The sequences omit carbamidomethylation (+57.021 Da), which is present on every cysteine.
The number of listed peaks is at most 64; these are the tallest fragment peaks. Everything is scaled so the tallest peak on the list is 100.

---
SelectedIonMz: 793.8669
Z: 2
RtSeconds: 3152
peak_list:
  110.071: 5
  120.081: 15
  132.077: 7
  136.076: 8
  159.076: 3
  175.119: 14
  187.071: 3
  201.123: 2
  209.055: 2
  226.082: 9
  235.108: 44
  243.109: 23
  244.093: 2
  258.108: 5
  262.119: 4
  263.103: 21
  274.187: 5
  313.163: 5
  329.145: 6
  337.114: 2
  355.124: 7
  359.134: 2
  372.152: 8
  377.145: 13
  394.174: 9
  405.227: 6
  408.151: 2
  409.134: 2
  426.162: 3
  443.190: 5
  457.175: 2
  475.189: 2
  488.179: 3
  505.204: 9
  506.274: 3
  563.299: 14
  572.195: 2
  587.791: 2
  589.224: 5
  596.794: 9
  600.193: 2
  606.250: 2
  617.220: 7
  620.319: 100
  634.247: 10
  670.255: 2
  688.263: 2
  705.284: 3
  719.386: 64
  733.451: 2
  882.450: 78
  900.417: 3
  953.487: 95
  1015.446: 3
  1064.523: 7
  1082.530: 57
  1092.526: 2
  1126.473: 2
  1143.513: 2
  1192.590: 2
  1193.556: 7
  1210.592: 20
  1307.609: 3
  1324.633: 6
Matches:
  DFNQEAYVGGTMVR (prob. 99%)
PTMs: none
Elemental formula: C68H103N19O23S
Precursor error: -0.2 ppm
Backbone bonds with an ion: 12 of 13
Source protein: Polypeptide N-acetylgalactosaminyltransferase 2 (GALNT2, Q10471)
Protein positions: 80-93
Residues the ladder does not order: D1-F2
Peak labels: 620.319: y6 | 953.487: y9 | 882.450: y8 | 719.386: y7 | 1082.530: y10 | 235.108: a2 | 243.109: internal-NQ | 263.103: b2 | 1210.592: y11 | 120.081: immonium F | 175.119: y1 | 563.299: y5 | 377.145: b3 | 634.247: b5 | 505.204: b4 | 596.794: y11-H2O^2 | 136.076: immonium Y | 372.152: internal-NQE | 1064.523: y10-H2O | 1193.556: y11-NH3 | 617.220: b5-NH3 | 405.227: y3 | 1324.633: y12 | 329.145: internal-QEA | 258.108: internal-QE | 443.190: internal-NQEA | 274.187: y2 | 262.119: internal-FN | 159.076: internal-GT | 1307.609: y12-NH3 | 705.284: b6 | 488.179: b4-NH3 | 506.274: y4 | 688.263: b6-NH3 | 359.134: b3-H2O | 606.250: a5

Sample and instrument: Sample from Homo sapiens. Experimental condition: strain: HCA2-hTert; material: primary fibroblasts; genotype: ATG7 knockout; treatment: heavy SILAC labeling (13C6 Arg, 13C6 Lys); time: 6 days of labeling; medium: SILAC MEM with 15% dialyzed FBS; setting: confluent quiescent culture. Ion dissociation was performed by HCD.